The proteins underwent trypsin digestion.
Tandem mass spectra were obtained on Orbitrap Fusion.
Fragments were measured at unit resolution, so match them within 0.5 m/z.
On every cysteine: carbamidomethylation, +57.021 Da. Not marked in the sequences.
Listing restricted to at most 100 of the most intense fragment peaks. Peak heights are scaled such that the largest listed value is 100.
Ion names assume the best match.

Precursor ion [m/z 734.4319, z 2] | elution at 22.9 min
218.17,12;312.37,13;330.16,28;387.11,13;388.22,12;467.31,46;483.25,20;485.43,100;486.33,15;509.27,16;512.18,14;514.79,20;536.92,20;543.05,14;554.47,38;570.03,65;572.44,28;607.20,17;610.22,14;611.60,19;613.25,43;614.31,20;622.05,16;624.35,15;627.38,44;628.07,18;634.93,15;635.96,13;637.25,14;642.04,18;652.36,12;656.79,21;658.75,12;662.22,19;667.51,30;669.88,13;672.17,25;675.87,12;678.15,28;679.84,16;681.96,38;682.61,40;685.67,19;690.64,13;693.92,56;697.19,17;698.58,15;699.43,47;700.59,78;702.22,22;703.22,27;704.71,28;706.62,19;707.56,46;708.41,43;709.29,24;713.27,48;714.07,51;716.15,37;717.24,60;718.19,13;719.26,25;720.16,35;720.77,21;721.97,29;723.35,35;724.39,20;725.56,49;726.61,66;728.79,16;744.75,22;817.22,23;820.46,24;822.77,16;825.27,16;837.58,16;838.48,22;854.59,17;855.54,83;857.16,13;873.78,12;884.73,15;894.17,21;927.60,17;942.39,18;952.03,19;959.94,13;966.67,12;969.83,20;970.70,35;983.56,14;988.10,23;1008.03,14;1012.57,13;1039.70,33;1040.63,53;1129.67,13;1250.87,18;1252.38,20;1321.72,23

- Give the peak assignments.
  218.17 [y2+] | 485.43 [y5+] | 726.61 [y7+] | 854.59 [y8+] | 1039.70 [y10+] | 570.03 [y11++] | 627.38 [y12++] | 678.15 [y13++] | 330.16 [b3+] | 855.54 [b8+] | 983.56 [b9+] | 1250.87 [b12+] | 1321.72 [b13+] | 467.31 [y5-H2O+] | 838.48 [b8-NH3+] | 837.58 [y8-NH3+ or b8-H2O+] | 725.56 [parent-H2O++] | 486.33 [y5+ M+1]

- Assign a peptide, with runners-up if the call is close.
  #1 LTDVANQLKPAVAK	0.99

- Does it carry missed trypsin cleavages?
  Missed sites: 0.

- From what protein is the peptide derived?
  DUF6376 family protein (B2M23_04680, A0AAC9QSG3), residues 106 to 119.